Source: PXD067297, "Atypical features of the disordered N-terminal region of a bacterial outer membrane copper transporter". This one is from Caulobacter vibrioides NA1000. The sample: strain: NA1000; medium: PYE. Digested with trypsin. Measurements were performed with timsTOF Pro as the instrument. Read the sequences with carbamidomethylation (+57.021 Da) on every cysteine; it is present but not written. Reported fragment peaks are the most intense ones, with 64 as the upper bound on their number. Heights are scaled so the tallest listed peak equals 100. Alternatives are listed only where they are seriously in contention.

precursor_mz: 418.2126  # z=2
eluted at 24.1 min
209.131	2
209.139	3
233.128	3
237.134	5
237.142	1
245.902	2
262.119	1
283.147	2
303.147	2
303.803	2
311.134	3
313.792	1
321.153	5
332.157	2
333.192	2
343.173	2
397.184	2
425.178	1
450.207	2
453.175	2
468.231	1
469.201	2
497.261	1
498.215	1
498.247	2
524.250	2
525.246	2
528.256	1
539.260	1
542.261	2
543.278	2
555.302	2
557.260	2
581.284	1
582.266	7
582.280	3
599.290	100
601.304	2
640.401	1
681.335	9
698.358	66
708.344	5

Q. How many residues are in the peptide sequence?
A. It contains 7 residues.

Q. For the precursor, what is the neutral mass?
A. Result 834.411 Da; calc: (m/z − 1.00728) × 2.

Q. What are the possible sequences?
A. HVGGFYR
Posterior probability: 90%

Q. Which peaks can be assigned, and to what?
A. {"209.139": "a2", "237.134": "b2", "262.119": "internal GGF", "321.153": "y2-NH3", "468.231": "y3-NH3", "498.247": "b5", "525.246": "y4-NH3", "582.266": "y5-NH3", "599.290": "y5", "681.335": "y6-NH3", "698.358": "y6"}